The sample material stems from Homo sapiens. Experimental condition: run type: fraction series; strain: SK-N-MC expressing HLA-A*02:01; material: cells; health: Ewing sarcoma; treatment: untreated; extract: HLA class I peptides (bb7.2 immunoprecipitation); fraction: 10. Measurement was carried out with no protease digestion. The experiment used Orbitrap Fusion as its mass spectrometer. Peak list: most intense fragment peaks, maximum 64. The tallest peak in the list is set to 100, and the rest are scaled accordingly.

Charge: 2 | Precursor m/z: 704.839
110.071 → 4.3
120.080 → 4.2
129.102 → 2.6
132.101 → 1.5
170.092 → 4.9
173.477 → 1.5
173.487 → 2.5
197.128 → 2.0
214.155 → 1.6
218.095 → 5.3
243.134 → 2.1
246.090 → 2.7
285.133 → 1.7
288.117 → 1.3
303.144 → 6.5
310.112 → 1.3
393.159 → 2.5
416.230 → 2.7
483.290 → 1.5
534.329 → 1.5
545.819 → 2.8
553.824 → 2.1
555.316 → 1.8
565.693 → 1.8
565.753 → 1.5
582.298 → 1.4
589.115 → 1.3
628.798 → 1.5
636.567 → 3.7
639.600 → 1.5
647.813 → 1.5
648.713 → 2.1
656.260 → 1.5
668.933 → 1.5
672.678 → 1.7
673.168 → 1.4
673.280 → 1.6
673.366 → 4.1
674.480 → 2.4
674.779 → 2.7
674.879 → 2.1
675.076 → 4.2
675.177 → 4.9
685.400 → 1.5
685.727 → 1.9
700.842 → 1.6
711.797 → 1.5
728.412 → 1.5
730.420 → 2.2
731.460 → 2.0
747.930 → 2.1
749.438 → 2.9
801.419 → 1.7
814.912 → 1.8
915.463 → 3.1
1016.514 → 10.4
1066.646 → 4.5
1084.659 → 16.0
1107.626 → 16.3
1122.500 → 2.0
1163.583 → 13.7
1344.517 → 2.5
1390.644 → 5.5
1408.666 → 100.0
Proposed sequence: NMFTNQGTVIHF, near certain
Bond coverage: 8 of 11; Protein: Transcription factor BTF3 (BTF3, P20290); Protein positions: 107-118; Species: Homo sapiens; Order taken from the database: G7-V9, H11-F12
Labelled peaks: 110.071 [H immonium], 120.080 [F immonium], 218.095 [a2], 246.090 [b2], 285.133 [y2-H2O], 303.144 [y2], 393.159 [b3], 416.230 [y3], 582.298 [y10²⁺], 647.813 [y11²⁺], 673.366 [y6], 801.419 [y7], 915.463 [y8], 1016.514 [y9], 1163.583 [y10], 1408.666 [p]